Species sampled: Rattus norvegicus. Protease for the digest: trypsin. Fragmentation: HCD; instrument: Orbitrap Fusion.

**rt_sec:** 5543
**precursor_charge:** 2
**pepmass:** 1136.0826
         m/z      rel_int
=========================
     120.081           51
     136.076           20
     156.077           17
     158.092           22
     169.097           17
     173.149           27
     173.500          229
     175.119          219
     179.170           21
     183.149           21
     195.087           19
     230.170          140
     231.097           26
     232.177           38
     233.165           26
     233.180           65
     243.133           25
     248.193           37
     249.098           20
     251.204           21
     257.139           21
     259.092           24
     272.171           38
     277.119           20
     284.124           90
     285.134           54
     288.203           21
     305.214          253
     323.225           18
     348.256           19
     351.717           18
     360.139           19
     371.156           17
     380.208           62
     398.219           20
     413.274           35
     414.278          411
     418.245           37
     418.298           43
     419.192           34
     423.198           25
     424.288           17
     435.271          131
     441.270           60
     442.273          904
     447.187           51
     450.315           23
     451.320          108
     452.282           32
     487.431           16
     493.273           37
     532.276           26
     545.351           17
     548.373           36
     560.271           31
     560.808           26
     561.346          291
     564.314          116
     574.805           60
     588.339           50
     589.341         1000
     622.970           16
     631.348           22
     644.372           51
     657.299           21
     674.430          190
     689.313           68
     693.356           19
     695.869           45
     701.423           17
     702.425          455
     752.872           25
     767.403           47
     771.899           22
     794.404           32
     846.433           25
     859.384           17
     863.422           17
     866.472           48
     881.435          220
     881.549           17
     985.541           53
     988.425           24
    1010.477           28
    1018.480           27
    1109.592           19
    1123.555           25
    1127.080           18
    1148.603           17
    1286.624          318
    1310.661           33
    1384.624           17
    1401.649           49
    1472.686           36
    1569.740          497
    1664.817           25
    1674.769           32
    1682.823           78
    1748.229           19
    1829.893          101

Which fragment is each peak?
175.119	y1
288.203	y2
435.271	y3
564.314	y4
693.356	y5
794.404	y6
881.435	y7
1010.477	y8
1123.555	y9
1286.624	y10
1401.649	y11
1472.686	y12
1569.740	y13
1682.823	y14
1829.893	y15
442.273	b1
589.341	b2
702.425	b3
985.541	b6
1148.603	b7
631.348	b8^2+
695.869	b9^2+
158.092	y1-NH3
418.245	y3-NH3
863.422	y7-H2O
1384.624	y11-NH3
1664.817	y14-H2O
414.278	a1
561.346	a2
674.430	a3
1127.080	precursor-H2O^2+
169.097	int PA
231.097	int TE
243.133	int LE
259.092	int EE
277.119	int EF
284.124	int PAD
360.139	int TEE
447.187	int PADY
560.271	int PADYL
689.313	int PADYLE
120.081	imm. F
136.076	imm. Y
305.214	whole tag

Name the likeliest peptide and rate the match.
[TMTpro]-HFIPADYLESTEEFIR (confidence 99%)
Likely also present: [TMTpro]-FWEVISDEHGIDPTGTYHGDSDLQLDR/3 at m/z 1136.21, with y5 644.372, b3 767.403, y7 846.433, b4 866.472, y9 1018.480, b8 1310.661, y15 1674.769